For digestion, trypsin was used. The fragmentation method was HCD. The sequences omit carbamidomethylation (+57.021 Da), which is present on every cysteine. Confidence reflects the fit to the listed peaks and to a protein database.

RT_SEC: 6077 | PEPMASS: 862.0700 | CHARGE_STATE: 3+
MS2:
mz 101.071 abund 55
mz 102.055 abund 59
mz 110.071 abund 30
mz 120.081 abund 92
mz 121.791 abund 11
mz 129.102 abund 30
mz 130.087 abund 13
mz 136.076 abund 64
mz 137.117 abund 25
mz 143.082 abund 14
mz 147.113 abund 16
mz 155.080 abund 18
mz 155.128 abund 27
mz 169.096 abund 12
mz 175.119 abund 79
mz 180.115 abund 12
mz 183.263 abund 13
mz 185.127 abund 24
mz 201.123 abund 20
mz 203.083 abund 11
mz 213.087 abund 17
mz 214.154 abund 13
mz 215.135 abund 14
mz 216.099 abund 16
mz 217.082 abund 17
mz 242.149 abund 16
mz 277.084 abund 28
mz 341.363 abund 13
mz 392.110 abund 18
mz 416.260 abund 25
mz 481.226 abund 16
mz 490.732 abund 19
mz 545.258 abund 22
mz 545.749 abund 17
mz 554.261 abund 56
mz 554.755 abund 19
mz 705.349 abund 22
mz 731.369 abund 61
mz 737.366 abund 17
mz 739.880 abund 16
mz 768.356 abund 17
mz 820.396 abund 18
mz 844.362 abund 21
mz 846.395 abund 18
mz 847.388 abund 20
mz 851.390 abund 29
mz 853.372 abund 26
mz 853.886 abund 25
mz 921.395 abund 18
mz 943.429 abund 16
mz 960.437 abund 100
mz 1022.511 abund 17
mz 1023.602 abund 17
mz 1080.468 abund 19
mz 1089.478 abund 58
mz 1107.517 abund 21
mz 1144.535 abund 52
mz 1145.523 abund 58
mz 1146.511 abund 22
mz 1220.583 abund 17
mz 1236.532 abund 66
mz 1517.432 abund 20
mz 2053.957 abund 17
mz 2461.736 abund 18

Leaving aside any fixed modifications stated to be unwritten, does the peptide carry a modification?
Yes, it carries deamidation on N16.

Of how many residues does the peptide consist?
It contains 22 residues.

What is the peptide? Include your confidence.
- GTQLHEANQQLQFENN[Deamidated]AEDLQR: high

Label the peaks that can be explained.
imm Q (101.071), imm E (102.055), imm H (110.071), imm F (120.081), y1 (175.119), int(QL-CO) (214.154), int(QL) (242.149), y3 (416.260), b9-H2O++ (481.226), b10-H2O++ (545.258), b10-NH3++ (545.749), b10++ (554.261), y6 (731.369), y7 (846.395), y8 (960.437), y9 (1089.478), b10 (1107.517)

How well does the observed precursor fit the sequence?
Calculation gives m/z 862.0723, hence an error of -2.6 ppm.

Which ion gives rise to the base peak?
The peak at m/z 960.437 is y8: the last 8 residues (NNAEDLQR), charge 1+.